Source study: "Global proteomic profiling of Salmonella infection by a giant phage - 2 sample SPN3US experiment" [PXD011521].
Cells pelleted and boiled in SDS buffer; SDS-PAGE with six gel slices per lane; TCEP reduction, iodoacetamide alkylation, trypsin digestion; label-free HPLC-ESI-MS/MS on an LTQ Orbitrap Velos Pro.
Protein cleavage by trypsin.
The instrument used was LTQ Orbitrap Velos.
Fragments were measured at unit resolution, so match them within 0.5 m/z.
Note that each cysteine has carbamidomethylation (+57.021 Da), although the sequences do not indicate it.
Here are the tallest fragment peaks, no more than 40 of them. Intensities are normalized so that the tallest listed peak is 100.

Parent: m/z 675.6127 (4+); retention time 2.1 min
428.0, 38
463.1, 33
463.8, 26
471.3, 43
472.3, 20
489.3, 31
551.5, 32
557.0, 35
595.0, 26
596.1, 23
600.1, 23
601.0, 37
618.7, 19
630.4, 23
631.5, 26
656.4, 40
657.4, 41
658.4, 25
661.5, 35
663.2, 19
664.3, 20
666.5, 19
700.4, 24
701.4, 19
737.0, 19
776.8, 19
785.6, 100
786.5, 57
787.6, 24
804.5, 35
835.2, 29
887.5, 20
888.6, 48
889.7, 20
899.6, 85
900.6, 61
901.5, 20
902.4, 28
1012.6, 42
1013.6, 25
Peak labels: 657.4 = y6, 899.6 = y8 +EL, 656.4 = y12++, 630.4 = b6, 1012.6 = b21-H2O++, 600.1 = y11++ or b13++
Candidate: AVIVCSTGIGGPSTSIAVEELAQLGIR picked at isotope +1 (confidence 55%)